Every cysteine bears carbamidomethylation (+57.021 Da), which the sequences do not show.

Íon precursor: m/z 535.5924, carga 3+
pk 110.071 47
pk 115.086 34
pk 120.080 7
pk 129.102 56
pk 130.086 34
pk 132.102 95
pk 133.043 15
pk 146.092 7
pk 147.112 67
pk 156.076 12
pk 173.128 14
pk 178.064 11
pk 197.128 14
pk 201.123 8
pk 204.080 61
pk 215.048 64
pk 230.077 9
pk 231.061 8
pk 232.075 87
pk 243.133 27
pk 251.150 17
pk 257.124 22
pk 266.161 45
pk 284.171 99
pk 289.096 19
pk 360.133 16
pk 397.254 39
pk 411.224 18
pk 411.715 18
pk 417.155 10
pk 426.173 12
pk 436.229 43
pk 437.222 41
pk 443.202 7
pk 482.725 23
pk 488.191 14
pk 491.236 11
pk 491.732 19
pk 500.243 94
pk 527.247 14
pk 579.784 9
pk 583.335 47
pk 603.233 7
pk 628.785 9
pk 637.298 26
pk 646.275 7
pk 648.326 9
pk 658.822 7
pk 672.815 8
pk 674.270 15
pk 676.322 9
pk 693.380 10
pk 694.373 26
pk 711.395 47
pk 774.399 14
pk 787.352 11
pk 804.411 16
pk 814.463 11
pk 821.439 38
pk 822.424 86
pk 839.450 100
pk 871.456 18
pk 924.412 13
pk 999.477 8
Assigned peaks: [(132.102, "y1 +L"), (814.463, "b7"), (579.784, "b10^2 +NDD"), (637.298, "b11^2 +D"), (672.815, "b12^2 +A"), (243.133, "y2-18"), (628.785, "b11-17^2")]
Peptide call: KVKEDTLNDDDAEL (confidence 90%)
Modifications: none
Calculated monoisotopic mass: 1603.7577 Da
Error: -1.5 ppm
Explained intensity: 10%
Backbone bonds with an ion: 5 of 13
Source protein: (rape) hypothetical protein (BnaAnng35040D, A0A078JTB5)
Position in protein: 284-297
Order not fixed by the main ion series: K1-L7, N8-D10
Probable co-eluting peptide: ACQQWLHK (2+), giving y1 147.112, b2 232.075, y2 284.171, b3 360.133, y3 397.254, b4 488.191, y4 583.335, b5 674.270, y5 711.395, b6 787.352, y6 839.450, b7 924.412, y7 999.477

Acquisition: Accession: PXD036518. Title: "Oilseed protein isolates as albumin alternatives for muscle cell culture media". Proteins were subjected to digestion with trypsin. The spectra come from Orbitrap Exploris 480, and fragmentation was by HCD.